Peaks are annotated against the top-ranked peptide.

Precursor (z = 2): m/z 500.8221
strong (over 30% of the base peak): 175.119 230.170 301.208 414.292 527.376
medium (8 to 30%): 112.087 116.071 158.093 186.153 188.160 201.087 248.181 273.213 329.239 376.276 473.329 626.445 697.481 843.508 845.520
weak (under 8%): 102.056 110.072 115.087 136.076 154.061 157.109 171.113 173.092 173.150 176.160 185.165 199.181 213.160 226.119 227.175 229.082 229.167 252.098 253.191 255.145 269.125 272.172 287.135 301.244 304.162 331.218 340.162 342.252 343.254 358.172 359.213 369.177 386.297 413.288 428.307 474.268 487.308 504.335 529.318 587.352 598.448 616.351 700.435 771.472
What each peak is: [(102.06, "imm E"), (112.09, "imm R-NH3"), (157.11, "y(1)-H2O"), (158.09, "y(1)-NH3"), (171.11, "int. VA"), (173.09, "int. AE-CO"), (175.12, "y(1)"), (185.17, "int. LV-CO"), (199.18, "int. LL-CO"), (201.09, "int. AE"), (213.16, "int. LV"), (227.18, "int. LL"), (230.17, "intact tag"), (273.21, "a(1)"), (287.14, "y(2)-NH3"), (301.21, "b(1)"), (304.16, "y(2)"), (358.17, "y(3)-NH3"), (386.30, "a(2)"), (414.29, "b(2)"), (474.27, "y(4)"), (527.38, "b(3)"), (587.35, "y(5)"), (598.45, "a(4)"), (626.45, "b(4)"), (697.48, "b(5)"), (700.44, "y(6)")]
Potential peptides: {"[TMT6plex]-ALLVAER": "near certain, 99%"}
Mods: a TMT 6/10/11-plex tag on the N-terminus
Calculated mass: 999.6280 Da
Intensity explained: 68%
Bond coverage: 6 of 6
From protein: Uncharacterized protein (EMIHUDRAFT_99818, R1ES46)
Location: 102-108
Taxon: Emiliania huxleyi
Measured neutral mass: 999.630 Da
Order not fixed by the main ion series: none

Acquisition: Species of origin: Emiliania huxleyi. Peptides were produced with trypsin as the protease. Recorded with HCD fragmentation (instrument: Q Exactive HF).